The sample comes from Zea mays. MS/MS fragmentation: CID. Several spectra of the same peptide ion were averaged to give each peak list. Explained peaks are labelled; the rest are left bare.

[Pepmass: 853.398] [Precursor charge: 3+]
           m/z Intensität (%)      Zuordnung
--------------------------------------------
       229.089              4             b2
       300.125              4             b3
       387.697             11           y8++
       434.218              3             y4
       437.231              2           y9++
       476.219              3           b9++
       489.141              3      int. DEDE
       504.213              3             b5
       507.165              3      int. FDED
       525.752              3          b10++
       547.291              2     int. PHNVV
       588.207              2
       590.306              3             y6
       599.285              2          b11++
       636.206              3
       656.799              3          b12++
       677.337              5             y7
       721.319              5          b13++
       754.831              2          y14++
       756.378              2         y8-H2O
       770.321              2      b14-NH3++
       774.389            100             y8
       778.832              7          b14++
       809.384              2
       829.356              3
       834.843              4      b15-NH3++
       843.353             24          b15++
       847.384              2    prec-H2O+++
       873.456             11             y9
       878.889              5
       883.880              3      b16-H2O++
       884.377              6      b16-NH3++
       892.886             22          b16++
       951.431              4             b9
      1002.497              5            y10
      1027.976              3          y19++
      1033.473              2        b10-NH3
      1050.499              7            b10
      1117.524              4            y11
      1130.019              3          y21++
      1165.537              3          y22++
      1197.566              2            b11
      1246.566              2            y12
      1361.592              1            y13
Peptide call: NNAGFPHNVVFDEDEVPSGVDATK
Reliability: confident
Monoisotopic mass: 2557.1721 Da | Order taken from the database: G4-F5, P6-V9, G19-V20, D21-K24